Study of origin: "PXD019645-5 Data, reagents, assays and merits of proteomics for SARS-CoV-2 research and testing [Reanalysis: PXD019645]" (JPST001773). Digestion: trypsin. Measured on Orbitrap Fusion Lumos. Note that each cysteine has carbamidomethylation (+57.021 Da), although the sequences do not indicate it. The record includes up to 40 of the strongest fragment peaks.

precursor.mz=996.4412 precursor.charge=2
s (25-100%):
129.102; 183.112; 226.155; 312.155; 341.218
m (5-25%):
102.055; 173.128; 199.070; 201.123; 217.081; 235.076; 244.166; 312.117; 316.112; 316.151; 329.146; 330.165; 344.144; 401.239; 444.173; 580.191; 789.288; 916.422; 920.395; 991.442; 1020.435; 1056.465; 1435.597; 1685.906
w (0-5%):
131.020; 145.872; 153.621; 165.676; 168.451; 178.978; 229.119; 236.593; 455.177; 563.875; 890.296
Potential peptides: {"LSEVDEAQESTM(+15.99)EADPKP": "probable"}
Modified residues: oxidation on M12 | Calculated monoisotopic mass: 1990.8677 Da | Cleavages seen: 5 of 17
Assignments:
226.155	y_2-H2O
341.218	y_3
312.155	b_3-H2O
183.112	b_2-H2O
330.165	b_3
201.123	b_2
991.442	y_9
316.151	internal SEV
344.144	internal EVD
102.055	E immonium
444.173	internal DEAQ
329.146	internal EAQ
316.112	internal DEA
173.128	a_2
244.166	y_2